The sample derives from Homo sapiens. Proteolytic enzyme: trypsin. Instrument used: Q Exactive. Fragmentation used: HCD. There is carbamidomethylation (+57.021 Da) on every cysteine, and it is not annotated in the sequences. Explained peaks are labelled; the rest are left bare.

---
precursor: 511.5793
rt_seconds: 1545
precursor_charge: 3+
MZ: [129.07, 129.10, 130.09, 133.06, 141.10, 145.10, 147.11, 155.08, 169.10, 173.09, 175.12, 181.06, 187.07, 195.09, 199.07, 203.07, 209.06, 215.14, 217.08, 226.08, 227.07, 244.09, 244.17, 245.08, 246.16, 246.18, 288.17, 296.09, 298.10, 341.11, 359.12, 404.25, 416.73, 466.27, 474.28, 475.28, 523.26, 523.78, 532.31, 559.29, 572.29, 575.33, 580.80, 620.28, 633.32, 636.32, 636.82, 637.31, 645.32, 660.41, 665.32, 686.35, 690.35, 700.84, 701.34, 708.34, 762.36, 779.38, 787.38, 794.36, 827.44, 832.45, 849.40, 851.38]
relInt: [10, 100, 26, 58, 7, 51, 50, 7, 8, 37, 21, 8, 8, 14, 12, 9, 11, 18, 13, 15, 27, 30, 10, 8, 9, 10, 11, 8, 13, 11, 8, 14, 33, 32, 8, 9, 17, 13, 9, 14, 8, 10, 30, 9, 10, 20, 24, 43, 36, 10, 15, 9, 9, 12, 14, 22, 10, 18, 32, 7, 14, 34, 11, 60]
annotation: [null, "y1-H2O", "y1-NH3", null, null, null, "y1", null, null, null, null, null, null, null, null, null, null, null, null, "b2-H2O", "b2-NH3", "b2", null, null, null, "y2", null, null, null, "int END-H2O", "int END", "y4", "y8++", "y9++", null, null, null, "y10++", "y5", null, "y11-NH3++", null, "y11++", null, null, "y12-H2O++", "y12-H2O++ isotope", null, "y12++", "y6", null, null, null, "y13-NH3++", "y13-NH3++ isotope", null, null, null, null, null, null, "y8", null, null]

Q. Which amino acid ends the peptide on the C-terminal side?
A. Lysine [K].

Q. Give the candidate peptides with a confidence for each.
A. DQENDVGDKQSAVK (99%)

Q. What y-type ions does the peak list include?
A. y1, y2, y4, y5, y6, y8, y9, y10, y11 and y12.

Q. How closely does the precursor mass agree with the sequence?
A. The error is +3.0 ppm relative to the theoretical m/z of 511.5778.

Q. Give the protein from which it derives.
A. G patch domain-containing protein 1 (GPATCH1, Q9BRR8), residues 586 to 599.